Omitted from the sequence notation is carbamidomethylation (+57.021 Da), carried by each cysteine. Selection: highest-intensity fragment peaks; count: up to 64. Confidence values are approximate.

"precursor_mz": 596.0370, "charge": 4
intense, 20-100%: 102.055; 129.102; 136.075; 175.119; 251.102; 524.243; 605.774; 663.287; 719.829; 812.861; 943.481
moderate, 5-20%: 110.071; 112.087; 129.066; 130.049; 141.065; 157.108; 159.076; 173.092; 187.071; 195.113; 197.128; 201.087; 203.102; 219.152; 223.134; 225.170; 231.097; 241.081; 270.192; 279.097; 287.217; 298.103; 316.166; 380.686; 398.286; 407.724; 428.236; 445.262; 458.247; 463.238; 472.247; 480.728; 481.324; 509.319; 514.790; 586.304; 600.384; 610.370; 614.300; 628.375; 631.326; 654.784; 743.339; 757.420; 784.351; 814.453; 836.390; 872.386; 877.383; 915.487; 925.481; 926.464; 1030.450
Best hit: RLKTEEGEIDYSAEEGENRR - very strong
PTMs: none
Calculated monoisotopic mass: 2380.1255 Da
Mass error: -2.8 ppm
Bond coverage: 14 of 19
Protein match: Heterogeneous nuclear ribonucleoprotein L-like (HNRNPLL, Q8WVV9)
Location: 24-43
Taxon: Homo sapiens
Observed mass: 2380.119 Da
Order not shown by the fragments: R1-L2, T4-E5, A13-E14, G16-E17, N18-R19
Marked peaks:
175.119  y1
445.262  y3
223.134  y3^2
631.326  y5
316.166  y5^2
380.686  y6^2
480.728  y8^2
524.243  y9^2
605.774  y10^2
663.287  y11^2
719.829  y12^2
784.351  y13^2
812.861  y14^2
877.383  y15^2
270.192  b2
398.286  b3
628.375  b5
757.420  b6
407.724  b7^2
943.481  b8
472.247  b8^2
586.304  b10^2
157.108  y1-H2O
428.236  y3-NH3
614.300  y5-NH3
743.339  y6-NH3
872.386  y7-NH3
1030.450  y9-NH3
481.324  b4-H2O
610.370  b5-H2O
926.464  b8-NH3
463.238  b8-H2O^2
600.384  a5
915.487  a8
141.065  internal-SA-H2O
159.076  internal-SA
173.092  internal-AE-CO
187.071  internal-EG
201.087  internal-AE
203.102  internal-TE-CO
231.097  internal-TE
251.102  internal-YS
279.097  internal-DY
102.055  immonium E
112.087  immonium R-NH3
136.075  immonium Y

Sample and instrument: Sampled organism(s): Homo sapiens. Systematic proteome study of primary human endothelial cells and fibroblasts activated with interleukin 1-beta, fractionated into secreted, cytoplasmic and nuclear proteins to define cell type-specific inflammatory signatures. This dataset holds the nuclear protein fraction of stimulated endothelial cells (HUVEC). The sample: strain: HUVEC (primary human umbilical vein endothelial cells); material: endothelial cells; treatment: interleukin 1-beta; extract: nuclear protein fraction; method: label-free DDA, Q Exactive. The peptides result from digestion with trypsin. Frag. method: HCD.